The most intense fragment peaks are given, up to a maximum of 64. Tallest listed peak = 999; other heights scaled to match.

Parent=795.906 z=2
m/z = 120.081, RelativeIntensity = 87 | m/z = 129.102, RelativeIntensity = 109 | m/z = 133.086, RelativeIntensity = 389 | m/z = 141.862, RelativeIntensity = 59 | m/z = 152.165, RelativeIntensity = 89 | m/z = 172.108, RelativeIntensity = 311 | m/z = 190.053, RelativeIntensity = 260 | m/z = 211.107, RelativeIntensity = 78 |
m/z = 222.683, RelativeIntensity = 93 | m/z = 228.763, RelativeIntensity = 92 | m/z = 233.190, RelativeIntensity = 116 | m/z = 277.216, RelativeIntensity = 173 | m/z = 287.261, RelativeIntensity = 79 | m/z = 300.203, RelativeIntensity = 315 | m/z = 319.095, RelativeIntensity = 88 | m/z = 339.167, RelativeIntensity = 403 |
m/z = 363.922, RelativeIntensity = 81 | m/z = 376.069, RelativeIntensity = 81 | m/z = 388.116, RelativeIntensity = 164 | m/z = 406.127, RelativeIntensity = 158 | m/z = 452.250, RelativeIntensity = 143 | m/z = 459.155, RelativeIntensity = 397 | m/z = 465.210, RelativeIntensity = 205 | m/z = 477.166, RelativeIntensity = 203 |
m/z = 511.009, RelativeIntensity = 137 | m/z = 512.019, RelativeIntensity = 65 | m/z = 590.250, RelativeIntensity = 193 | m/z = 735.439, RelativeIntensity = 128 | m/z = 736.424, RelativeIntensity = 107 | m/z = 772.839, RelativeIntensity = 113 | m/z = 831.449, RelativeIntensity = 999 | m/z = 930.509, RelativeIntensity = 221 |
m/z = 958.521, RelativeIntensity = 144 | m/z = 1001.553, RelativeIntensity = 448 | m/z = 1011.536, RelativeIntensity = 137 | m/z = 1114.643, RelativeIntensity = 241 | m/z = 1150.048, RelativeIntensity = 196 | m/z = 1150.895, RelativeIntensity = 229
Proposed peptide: (+42.01)-M(+15.99)ESALAVPRLPPHD
Probability correct: 99%
Other candidates: n/a
Modified residues: acetylation on the N-terminus and oxidation on M1; Intensity explained: 47%; Cleavages seen: 8 of 13
Fragment ions:
| m/z | ion |
|---|---|
| 190.053 | b1 |
| 319.095 | b2 |
| 388.116 | b3-H2O |
| 406.127 | b3 |
| 459.155 | b4-H2O |
| 465.210 | y4 |
| 477.166 | b4 |
| 590.250 | b5 |
| 831.449 | y7 |
| 930.509 | y8 |
| 1001.553 | y9 |
| 1114.643 | y10 |

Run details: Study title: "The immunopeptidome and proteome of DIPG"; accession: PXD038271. The sample was taken from Homo sapiens. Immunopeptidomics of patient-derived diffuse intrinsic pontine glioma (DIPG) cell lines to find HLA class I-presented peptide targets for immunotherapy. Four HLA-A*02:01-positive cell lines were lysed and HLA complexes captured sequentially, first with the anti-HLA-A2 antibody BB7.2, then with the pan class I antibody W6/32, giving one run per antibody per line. Recorded for this sample: strain: SU-DIPG35; material: cultured cells; health: diffuse intrinsic pontine glioma; medium: tumor stem medium; extract: HLA-A2 peptide pull-down (BB7.2); method: Q Exactive Plus, nanoLC-MS/MS DDA. The peptides under study were measured in the absence of a protease digestion step.